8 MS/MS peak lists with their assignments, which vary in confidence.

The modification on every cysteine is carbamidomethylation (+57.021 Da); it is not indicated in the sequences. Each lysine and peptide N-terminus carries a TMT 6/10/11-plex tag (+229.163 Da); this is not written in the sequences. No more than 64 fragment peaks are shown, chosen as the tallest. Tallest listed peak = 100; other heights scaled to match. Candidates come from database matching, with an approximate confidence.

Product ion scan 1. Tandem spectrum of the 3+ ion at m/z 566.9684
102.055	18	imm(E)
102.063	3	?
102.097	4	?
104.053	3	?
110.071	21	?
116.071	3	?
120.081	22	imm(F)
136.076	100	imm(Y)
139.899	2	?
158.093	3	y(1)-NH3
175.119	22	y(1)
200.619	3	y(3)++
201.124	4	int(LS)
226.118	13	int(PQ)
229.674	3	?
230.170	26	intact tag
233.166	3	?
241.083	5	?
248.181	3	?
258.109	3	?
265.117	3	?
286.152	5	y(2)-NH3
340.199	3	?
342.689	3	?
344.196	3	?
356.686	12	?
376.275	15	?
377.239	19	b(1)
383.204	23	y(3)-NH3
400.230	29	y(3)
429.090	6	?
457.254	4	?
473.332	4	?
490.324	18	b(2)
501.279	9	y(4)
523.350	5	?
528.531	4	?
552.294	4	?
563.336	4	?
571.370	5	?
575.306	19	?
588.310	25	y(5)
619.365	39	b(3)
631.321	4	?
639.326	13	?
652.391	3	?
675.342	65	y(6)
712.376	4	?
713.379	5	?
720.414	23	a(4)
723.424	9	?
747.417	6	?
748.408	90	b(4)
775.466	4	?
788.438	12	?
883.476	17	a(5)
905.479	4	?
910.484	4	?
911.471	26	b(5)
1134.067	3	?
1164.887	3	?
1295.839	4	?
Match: FLEEYLSSTPQR (high, 99%)
From protein: Dolichyl-diphosphooligosaccharide--protein glycosyltransferase subunit DAD1 (Dad1, P61805)
Order taken from the database: P10-Q11

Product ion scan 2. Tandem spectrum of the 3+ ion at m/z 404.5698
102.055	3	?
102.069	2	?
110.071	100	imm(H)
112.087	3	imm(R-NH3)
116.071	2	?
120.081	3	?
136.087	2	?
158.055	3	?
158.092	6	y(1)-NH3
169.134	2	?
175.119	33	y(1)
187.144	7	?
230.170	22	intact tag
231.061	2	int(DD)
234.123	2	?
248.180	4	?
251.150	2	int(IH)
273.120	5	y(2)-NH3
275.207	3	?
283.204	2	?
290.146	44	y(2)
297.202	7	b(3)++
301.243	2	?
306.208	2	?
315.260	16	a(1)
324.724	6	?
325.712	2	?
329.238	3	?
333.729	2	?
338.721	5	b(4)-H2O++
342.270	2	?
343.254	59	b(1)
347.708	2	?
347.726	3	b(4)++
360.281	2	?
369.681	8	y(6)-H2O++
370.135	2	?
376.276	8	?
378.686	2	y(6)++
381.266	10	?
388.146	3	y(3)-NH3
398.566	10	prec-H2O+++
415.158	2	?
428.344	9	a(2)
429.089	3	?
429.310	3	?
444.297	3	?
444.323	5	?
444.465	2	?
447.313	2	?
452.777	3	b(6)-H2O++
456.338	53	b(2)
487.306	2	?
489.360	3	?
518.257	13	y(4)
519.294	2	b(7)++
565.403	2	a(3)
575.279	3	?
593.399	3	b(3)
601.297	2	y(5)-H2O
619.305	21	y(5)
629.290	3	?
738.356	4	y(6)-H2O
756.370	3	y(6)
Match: LIHTLDDR (high, 99%)
From protein: Arsenite-resistance protein 2 (Srrt, A0A8I6AM26)
Order taken from the database: L5-D6

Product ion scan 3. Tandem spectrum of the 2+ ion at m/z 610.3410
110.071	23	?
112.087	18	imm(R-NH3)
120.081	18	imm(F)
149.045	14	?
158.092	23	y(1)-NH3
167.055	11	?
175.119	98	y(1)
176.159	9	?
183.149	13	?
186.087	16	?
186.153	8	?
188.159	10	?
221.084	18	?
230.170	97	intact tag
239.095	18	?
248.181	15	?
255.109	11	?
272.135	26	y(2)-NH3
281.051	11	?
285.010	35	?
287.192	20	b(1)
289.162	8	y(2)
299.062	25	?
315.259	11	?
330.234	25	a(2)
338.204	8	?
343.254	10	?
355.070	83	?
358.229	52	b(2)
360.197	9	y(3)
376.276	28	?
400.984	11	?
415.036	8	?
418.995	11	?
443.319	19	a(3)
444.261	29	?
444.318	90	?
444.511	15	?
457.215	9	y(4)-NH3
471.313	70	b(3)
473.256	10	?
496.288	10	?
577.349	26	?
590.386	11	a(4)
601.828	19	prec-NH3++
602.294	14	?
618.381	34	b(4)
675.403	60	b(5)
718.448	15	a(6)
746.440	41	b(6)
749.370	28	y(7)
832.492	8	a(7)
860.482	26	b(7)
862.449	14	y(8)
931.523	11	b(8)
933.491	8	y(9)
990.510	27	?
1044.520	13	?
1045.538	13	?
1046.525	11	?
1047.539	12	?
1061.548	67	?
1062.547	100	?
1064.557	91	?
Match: GALFGANANR (high, 99%)
From protein: V-type proton ATPase subunit E 1 (Atp6v1e1, Q6PCU2)
Order taken from the database: none

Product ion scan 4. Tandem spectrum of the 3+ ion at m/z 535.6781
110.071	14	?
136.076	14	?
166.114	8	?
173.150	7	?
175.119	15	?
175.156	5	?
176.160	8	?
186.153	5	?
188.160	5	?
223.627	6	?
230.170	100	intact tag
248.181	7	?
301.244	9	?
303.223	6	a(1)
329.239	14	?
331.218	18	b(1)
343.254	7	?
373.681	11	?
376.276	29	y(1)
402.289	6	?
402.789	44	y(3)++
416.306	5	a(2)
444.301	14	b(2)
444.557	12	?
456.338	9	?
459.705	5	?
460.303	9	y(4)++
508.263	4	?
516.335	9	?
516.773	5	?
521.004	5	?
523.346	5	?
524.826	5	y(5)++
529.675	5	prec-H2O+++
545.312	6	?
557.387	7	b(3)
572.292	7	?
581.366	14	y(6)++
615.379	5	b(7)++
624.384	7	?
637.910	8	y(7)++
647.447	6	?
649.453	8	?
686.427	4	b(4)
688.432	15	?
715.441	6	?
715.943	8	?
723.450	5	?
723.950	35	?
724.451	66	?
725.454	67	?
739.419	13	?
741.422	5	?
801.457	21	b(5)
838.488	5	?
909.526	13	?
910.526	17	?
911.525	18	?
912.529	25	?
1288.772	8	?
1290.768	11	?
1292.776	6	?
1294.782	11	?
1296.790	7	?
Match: TIIEDAKK (high, 99%)
From protein: MICOS complex subunit Mic60 (Immt, Q3KR86)
Order taken from the database: A6-K7

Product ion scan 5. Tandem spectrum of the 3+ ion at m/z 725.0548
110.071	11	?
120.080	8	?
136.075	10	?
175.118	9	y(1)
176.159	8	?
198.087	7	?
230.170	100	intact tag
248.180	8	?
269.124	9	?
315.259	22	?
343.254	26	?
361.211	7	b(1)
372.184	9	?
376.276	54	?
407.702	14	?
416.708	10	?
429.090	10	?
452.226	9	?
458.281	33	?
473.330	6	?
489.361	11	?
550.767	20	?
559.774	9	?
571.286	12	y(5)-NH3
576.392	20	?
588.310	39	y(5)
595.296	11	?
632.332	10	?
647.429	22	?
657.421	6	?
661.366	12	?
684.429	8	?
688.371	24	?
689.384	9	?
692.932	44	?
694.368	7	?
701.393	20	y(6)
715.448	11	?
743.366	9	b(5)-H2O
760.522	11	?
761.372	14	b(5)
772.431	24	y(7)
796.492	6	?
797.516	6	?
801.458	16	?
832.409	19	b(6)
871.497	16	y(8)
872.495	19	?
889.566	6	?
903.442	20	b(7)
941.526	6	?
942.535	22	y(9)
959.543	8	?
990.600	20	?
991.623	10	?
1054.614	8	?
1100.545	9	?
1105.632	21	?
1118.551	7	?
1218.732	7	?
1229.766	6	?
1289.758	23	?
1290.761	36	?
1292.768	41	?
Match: MPSESAAQSLAVALPSQTR (high, 98%)
From protein: Pleiotropic regulator 1 (Plrg1, Q9WUC8)
Order taken from the database: P2-S5, Q8-L10, P15-T18

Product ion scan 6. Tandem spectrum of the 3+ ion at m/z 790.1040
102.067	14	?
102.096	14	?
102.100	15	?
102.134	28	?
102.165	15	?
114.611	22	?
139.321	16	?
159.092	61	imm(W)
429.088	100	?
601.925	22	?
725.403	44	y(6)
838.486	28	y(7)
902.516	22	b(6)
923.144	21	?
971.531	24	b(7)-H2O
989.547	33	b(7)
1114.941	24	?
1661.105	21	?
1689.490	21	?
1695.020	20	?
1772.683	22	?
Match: DLTTELSWELIIPPEVQR (low, 60%)

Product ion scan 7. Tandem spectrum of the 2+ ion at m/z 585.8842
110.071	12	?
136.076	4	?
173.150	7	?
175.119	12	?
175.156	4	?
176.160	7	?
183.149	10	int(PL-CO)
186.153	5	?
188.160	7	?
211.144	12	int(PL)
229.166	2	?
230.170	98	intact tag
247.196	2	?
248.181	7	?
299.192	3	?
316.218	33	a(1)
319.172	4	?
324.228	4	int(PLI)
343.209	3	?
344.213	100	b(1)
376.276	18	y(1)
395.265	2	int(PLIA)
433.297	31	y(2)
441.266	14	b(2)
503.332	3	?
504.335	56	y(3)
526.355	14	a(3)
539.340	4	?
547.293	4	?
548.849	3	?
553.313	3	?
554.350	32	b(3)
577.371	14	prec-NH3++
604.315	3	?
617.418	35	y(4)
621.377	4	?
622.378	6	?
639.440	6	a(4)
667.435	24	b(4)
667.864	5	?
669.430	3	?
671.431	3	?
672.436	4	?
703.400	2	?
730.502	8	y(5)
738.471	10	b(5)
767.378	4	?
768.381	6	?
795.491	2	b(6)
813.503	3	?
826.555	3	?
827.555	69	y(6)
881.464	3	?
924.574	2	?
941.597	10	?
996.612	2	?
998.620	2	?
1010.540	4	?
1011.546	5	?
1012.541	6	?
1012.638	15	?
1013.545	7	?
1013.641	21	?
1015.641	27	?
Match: NPLIAGK (high, 99%)
From protein: Small nuclear ribonucleoprotein Sm D2 (Snrpd2, B5DES0)
Order taken from the database: none

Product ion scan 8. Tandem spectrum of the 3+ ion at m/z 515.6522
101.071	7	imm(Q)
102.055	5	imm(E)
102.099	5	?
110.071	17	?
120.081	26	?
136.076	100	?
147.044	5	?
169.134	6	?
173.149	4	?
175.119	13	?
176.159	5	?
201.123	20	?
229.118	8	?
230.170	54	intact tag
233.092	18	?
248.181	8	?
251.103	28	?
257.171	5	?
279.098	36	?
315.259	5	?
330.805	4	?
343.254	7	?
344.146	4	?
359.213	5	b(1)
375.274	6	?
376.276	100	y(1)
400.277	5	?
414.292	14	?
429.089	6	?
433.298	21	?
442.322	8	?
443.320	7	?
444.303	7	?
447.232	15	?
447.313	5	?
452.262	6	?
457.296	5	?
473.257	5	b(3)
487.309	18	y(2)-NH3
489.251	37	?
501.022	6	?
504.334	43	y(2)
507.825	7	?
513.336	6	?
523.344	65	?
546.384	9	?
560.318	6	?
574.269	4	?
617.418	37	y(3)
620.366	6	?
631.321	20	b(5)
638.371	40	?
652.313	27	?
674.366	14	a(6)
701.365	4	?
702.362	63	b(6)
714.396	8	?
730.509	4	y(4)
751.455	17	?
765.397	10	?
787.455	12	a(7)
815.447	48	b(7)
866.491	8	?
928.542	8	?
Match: EGGTGALILQK (high, 99%)
From protein: ST14 transmembrane serine protease matriptase (St14, A0A8I6ARC9)
Order taken from the database: T4-G5

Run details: In terms of species, the sample is from Rattus norvegicus. Proteolysis was carried out with trypsin. Which instrument? LTQ Orbitrap Elite.